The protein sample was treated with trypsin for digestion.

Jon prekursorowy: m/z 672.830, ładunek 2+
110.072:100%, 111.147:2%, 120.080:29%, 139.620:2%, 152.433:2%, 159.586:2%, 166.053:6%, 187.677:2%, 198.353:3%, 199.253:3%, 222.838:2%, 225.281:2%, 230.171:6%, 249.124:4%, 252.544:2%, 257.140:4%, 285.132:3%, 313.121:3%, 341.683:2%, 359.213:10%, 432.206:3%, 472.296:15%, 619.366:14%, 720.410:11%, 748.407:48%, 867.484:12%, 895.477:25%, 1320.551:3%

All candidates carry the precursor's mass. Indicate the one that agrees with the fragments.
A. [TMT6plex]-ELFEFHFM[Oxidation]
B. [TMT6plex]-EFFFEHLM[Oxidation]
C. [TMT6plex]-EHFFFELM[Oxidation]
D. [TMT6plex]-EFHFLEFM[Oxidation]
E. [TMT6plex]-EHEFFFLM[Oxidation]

Option A. Looking at matched b and y ions, we get 7 for A, 2 for B, 2 for C, 3 for D and 2 for E.

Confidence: 0.99
Peak assignments: 110.072 is imm H; 120.080 is imm F; 166.053 is y1; 230.171 is intact tag; 249.124 is y2-CH4SO; 257.140 is int FH-CO; 285.132 is int FH; 313.121 is y2; 359.213 is b1; 432.206 is int FHF; 472.296 is b2; 619.366 is b3; 720.410 is a4; 748.407 is b4; 867.484 is a5; 895.477 is b5